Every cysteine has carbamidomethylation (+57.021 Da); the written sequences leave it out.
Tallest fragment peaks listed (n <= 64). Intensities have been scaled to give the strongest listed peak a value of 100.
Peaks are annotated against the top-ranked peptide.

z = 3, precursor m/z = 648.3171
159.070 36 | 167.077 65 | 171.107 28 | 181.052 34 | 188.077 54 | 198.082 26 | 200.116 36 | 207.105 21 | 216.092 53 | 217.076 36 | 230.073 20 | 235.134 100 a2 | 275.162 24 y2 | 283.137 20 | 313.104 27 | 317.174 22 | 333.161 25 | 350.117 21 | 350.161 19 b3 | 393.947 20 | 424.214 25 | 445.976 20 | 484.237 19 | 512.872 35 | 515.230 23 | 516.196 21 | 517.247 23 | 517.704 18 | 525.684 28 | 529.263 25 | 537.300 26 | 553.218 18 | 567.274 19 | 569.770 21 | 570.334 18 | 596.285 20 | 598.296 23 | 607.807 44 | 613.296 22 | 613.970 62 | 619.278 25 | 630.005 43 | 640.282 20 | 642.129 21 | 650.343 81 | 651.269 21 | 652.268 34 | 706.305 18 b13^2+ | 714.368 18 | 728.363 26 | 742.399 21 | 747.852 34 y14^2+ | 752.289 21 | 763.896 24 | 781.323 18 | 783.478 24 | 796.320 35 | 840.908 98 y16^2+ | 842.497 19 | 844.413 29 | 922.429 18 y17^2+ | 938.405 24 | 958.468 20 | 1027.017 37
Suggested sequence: VYSVAEQHESAPLSGIQK [strong]
Mods: none | Elemental formula: C85H135N23O29 | Mass error: -25.8 ppm | Share of listed intensity explained: 16% | Source protein: Fibronectin (FN1, P11722) | Residues: 1433-1450 | Observed mass: 1941.929 Da

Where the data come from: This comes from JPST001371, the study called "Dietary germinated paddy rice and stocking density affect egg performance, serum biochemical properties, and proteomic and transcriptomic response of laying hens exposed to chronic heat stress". The sample was sourced from Gallus gallus. Serum proteins reduced with DTT, alkylated with iodoacetamide, trypsin-digested; nanoLC on C18 (30 min gradient) coupled to Bruker impact II Q-TOF, positive-mode CID MS/MS; each sample injected in triplicate. Sample details: strain: Hy-line Brown; material: serum; heat stress: chronic cyclic 27-35 °C; method: nanoLC-MS/MS Q-TOF positive mode. The digestion used trypsin.